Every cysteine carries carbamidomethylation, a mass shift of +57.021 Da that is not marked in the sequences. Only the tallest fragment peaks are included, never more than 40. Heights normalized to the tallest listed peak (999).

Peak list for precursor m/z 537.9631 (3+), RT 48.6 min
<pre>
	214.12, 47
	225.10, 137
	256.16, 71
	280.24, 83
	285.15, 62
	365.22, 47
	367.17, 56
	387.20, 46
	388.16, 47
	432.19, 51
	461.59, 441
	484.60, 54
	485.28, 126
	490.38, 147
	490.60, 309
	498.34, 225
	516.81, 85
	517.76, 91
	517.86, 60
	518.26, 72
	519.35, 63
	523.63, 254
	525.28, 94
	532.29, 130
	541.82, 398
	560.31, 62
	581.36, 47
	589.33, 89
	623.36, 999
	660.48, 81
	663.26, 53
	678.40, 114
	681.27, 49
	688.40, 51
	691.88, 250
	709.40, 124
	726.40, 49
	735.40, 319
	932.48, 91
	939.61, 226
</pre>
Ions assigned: 485.28 = y8++, 541.82 = y9++ +I, 623.36 = y10++ +Y, 691.88 = y11++ +H, 461.59 = y11+++, 735.40 = y12++ +S, 490.60 = y12+++, 367.17 = b3 +[Carbamyl]-VSH, 726.40 = y12-H2O++, 532.29 = prec-NH3+++, 225.10 = internal SH, 388.16 = internal SHY
Top hit: [Carbamyl]-VSHYIINSLPNRR (90%)
Monoisotopic mass: 1610.8641 Da | Precursor error: +2.1 ppm | Intensity explained: 56% | Bonds covered: 5 of 12 | Protein's organism: Homo sapiens | Neutral mass: 1610.867 Da

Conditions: Sample origin: Homo sapiens. Proteolytic enzyme: trypsin. Fragmentation was done with HCD.